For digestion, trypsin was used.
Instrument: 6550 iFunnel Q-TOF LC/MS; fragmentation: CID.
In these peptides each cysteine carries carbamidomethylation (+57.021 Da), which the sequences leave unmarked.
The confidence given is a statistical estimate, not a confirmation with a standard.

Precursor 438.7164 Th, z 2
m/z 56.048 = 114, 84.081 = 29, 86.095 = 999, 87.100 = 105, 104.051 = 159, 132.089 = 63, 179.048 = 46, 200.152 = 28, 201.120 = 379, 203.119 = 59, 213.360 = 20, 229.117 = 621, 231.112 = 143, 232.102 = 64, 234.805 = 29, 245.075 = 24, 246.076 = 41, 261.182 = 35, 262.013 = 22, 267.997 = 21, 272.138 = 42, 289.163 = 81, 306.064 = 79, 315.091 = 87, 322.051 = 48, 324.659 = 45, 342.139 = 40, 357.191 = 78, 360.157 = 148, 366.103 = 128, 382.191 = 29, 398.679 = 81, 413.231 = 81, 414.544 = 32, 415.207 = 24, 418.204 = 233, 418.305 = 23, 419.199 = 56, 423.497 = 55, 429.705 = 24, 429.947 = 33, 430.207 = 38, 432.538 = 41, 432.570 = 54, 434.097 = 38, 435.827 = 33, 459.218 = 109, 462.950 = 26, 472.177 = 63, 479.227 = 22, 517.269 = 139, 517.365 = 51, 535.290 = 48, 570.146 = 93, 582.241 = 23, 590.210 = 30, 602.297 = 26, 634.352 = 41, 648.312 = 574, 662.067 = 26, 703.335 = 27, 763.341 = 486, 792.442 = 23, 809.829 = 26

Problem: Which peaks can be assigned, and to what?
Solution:
| m/z | ion |
|---|---|
| 289.16 | y2+ |
| 418.20 | y3+ |
| 517.27 | y4+ |
| 648.31 | y5+ |
| 324.66 | y5++ |
| 763.34 | y6+ |
| 229.12 | b2+ |
| 360.16 | b3+ |
| 459.22 | b4+ |
| 272.14 | y2-NH3+ |
| 201.12 | a2+ |
| 429.71 | precursor-H2O++ |
| 430.21 | precursor-NH3++ |
| 86.10 | immonium L/I |
| 104.05 | immonium M |
| 87.10 | immonium L/I 13C |

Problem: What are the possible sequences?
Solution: IDMVENR
P(correct): 98%
Runners-up: none in contention

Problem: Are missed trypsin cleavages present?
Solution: Zero.

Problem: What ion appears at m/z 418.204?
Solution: m/z 418.204 is due to y3+, that is, the last 3 residues (ENR), charge 1+.